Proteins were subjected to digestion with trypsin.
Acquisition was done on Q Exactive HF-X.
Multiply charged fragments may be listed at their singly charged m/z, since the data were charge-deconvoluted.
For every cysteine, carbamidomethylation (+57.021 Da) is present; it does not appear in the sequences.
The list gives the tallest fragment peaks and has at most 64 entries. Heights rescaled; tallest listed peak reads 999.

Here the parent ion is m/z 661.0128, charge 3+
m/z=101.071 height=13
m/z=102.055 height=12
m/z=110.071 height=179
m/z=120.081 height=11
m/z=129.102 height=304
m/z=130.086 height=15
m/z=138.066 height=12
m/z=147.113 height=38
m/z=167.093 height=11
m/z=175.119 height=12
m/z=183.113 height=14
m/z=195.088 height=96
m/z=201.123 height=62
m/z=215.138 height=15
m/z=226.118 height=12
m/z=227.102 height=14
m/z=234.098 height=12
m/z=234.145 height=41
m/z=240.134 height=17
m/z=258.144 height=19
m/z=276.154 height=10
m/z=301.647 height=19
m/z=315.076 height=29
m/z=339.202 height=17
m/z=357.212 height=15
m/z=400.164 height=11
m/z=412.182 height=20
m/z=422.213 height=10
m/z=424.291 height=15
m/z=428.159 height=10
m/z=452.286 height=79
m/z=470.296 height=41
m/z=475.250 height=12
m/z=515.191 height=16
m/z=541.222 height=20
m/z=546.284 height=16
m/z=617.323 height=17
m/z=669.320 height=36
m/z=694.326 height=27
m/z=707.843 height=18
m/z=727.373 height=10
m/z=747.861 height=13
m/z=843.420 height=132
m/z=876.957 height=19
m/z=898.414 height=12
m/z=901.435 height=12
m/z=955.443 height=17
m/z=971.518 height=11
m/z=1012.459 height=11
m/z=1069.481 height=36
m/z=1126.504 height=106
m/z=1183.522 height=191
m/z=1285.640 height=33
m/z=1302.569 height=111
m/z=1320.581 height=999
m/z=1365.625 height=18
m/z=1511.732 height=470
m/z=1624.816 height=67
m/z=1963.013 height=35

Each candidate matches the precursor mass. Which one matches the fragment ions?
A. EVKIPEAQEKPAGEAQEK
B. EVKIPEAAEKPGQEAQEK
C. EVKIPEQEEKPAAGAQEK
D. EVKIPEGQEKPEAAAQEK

Choice D, EVKIPEGQEKPEAAAQEK.

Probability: 99%
Assigned peaks: imm(Q) 101.071 | a1+ 102.055 | y1-H2O+ 129.102 | y1-NH3+ 130.086 | y1+ 147.113 | a2+ 201.123 | y2-H2O+ 258.144 | y2+ 276.154 | b3-H2O+ 339.202 | b3+ 357.212 | int PEGQ 412.182 | y8++ 422.213 | b4-H2O+ 452.286 | b4+ 470.296 | y4+ 475.250 | int PEGQE 541.222 | y5+ 546.284 | y6+ 617.323 | int PEGQEK 669.320 | y13++ 707.843 | y14-NH3++ 747.861 | y8+ 843.420 | y16++ 876.957 | y9+ 971.518 | y12+ 1285.640 | y14+ 1511.732 | y15+ 1624.816